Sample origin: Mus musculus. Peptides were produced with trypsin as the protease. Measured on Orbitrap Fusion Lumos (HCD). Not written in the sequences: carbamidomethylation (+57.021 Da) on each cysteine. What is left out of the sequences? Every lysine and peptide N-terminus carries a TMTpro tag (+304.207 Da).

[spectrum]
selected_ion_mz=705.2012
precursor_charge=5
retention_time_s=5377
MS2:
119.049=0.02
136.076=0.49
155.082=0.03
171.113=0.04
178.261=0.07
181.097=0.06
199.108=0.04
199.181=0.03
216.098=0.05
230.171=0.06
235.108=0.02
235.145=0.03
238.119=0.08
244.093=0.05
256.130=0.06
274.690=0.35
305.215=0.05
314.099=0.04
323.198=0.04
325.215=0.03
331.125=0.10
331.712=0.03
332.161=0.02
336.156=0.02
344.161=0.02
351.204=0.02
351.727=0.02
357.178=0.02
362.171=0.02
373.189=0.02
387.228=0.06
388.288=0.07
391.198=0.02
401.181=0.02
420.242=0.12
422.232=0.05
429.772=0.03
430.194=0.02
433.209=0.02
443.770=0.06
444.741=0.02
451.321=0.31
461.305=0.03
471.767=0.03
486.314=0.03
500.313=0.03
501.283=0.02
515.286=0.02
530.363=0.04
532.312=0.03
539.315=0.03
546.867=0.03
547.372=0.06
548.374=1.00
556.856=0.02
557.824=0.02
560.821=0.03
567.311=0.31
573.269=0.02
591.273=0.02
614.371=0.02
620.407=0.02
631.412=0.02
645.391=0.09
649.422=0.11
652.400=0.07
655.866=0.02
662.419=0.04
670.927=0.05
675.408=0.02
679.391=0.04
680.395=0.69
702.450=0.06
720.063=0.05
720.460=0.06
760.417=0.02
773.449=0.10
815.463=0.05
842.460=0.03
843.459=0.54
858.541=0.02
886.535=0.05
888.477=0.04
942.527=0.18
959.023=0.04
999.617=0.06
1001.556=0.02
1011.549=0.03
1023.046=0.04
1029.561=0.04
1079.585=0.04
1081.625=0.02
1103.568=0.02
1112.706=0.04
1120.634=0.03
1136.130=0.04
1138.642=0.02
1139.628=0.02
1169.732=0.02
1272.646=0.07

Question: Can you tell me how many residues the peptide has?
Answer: The peptide has 23 residues.

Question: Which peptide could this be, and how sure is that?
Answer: DFIYVSQDPKDQLLLGPTYATPK, secure, 99%

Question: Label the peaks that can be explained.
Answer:
136.076: imm Y
155.082: internal GP
171.113: internal LG
181.097: internal PT-H2O
199.108: internal PT
216.098: internal SQ
235.108: internal YA
238.119: internal GPT-H2O
244.093: internal QD
256.130: internal GPT
274.690: y2++
305.215: intact tag
325.215: y3++
331.125: internal SQD
336.156: internal TYA
344.161: internal PTY-H2O
351.727: y4-H2O++
357.178: internal DQL
362.171: internal PTY
420.242: b1+
430.194: internal VSQD
433.209: internal PTYA
451.321: y1+
530.363: y2-H2O+
532.312: y7-H2O++
539.315: a2+
548.374: y2+
560.821: y8-H2O++
567.311: b2+
631.412: y3-H2O+
645.391: internal DPK
649.422: y3+
652.400: a3+
680.395: b3+
702.450: y4-H2O+
720.460: y4+
760.417: internal DPKD
773.449: internal QDPK
815.463: a4+
843.459: b4+
886.535: internal PKDQL
942.527: b5+
959.023: b11++
999.617: internal PKDQLL
1011.549: b6-H2O+
1023.046: b12++
1029.561: b6+
1079.585: b13++
1081.625: y7+
1120.634: y8-H2O+
1136.130: b14++
1138.642: y8+
1272.646: b8+

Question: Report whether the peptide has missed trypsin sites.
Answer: Yes, 1: after K10.

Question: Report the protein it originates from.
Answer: Trifunctional enzyme subunit beta, mitochondrial (Hadhb, Q99JY0), residues 340 to 362.

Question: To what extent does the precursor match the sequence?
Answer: m/z (calc) = 705.2001; error = +1.6 ppm.

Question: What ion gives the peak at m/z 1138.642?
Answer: The identity of the m/z 1138.642 peak is y8+: the last 8 residues (GPTYATPK), charge 1+.